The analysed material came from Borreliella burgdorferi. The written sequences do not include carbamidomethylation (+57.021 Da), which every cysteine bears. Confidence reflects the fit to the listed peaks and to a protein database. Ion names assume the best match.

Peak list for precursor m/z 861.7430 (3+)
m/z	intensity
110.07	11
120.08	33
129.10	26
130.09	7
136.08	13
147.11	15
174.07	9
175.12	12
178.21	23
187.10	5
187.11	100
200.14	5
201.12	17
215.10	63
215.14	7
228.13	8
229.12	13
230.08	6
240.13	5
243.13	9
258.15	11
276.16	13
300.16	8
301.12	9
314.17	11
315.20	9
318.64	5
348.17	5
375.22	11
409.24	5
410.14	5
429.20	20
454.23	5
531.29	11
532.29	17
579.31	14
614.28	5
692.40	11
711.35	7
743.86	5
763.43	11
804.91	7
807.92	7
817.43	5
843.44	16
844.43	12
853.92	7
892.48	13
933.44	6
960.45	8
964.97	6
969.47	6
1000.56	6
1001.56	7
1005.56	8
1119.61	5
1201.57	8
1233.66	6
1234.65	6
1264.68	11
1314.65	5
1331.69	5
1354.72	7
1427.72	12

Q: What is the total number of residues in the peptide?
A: It has 23 residues.

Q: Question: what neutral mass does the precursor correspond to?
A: 2582.207 Da, the result of (m/z minus 1.00728) times 3.

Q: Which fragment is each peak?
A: 120.08: imm(F), 129.10: y1-H2O+, 130.09: y1-NH3+, 147.11: y1+, 229.12: a2+, 258.15: y2-H2O+, 276.16: y2+, 300.16: int(DIA), 314.17: int(VVD), 375.22: y3+, 579.31: y5+, 692.40: y6+, 763.43: y7+, 892.48: y8+, 1005.56: y9+, 1119.61: y10+

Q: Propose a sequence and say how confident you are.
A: {"(ac)-DVVDIAFDNM(ox)DGNNLEALGFVEK": "fairly high"}

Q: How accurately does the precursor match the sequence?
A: Using the theoretical m/z of 861.7355, one obtains an error of +8.7 ppm.

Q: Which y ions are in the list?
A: y1, y2, y3, y5, y6, y7, y8, y9 and y10.

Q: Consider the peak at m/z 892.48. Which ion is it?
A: That peak, m/z 892.48, is y8+: the last 8 residues (EALGFVEK), charge 1+.